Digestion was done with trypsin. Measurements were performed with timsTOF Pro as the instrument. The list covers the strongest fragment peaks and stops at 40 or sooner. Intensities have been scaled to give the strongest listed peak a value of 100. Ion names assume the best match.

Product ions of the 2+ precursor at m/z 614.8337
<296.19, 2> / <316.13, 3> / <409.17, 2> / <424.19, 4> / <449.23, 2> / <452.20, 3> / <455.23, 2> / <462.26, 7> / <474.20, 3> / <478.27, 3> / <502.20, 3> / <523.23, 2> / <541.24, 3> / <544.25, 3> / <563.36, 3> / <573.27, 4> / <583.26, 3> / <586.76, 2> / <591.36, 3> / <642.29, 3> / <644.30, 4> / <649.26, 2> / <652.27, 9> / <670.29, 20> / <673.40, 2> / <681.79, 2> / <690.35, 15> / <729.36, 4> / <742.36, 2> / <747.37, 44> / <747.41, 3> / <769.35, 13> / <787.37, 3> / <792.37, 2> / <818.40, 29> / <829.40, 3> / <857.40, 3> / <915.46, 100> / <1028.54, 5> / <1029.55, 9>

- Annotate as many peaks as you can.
  462.26 = y4; 690.35 = y6; 747.37 = y7; 818.40 = y8; 915.46 = y9; 1028.54 = y10; 729.36 = y7-H2O; 449.23 = y9-H2O++; 296.19 = b3-H2O; 316.13 = internal-PMS; 541.24 = internal-PAGPMS

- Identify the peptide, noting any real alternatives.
  VTLPAGPMSEVK
Assignment confidence: very high, 99%

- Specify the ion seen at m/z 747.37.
  mz=747.37; ion=y7; description=the last 7 residues (GPMSEVK), charge 1+